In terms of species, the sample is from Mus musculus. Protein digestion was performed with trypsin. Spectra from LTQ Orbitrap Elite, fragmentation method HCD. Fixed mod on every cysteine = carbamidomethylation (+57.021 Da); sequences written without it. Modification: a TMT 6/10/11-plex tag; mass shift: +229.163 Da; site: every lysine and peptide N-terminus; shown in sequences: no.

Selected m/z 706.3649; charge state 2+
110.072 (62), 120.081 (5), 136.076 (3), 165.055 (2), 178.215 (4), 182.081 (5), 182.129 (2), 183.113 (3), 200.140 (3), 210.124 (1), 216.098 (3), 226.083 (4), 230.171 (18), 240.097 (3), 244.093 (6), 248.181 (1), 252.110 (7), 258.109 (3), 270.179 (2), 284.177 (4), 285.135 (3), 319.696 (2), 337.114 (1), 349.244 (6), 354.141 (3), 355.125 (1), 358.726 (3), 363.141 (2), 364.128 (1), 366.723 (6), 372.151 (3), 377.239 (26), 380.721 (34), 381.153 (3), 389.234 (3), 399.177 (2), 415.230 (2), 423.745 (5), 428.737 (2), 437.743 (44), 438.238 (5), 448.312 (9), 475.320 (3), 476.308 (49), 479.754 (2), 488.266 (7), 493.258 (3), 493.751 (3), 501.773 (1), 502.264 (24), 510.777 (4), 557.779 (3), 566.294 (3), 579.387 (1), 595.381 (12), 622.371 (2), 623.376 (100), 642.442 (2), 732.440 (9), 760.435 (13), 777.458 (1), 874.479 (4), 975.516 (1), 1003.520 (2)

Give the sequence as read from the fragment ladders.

The precursor sits at m/z 706.3649 with charge 2+, so the neutral mass is 1410.715 Da.

b-ion ladder, read starting at the N-terminus, from a single proton (1.007):
b1 377.239: +376.232 = F with the terminal +229.16
b2 476.308: +99.069 = V
b3 623.376: +147.068 = F
b4 760.435: +137.059 = H
b5 874.479: +114.044 = N
b6 1003.520: +129.041 = E
What is left from the last b ion to MH+ less water: 390.19 = residues left unassigned

Putting the steps together: FVFHNE<gap 390.19>. This is not a full sequence.

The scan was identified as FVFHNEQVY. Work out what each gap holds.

390.19 Da is QVY, whose residues add up to 390.190.
The peptide's calculated mass is 1410.713 Da.

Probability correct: 99%
Ions assigned: 182.081 y1+, 377.239 b1+, 476.308 b2+, 623.376 b3+, 760.435 b4+, 380.721 b4++, 874.479 b5+, 437.743 b5++, 1003.520 b6+, 502.264 b6++, 566.294 b7++, 428.737 b5-H2O++, 493.258 b6-H2O++, 493.751 b6-NH3++, 557.779 b7-NH3++, 349.244 a1+, 448.312 a2+, 595.381 a3+, 732.440 a4+, 216.098 int. NE-CO, 226.083 int. NE-H2O, 240.097 int. EQ-H2O, 244.093 int. NE, 252.110 int. HN, 258.109 int. EQ, 285.135 int. FH, 354.141 int. NEQ-H2O, 363.141 int. HNE-H2O, 372.151 int. NEQ, 381.153 int. HNE, 399.177 int. FHN, 110.072 imm(H), 120.081 imm(F), 136.076 imm(Y), 230.171 tag ion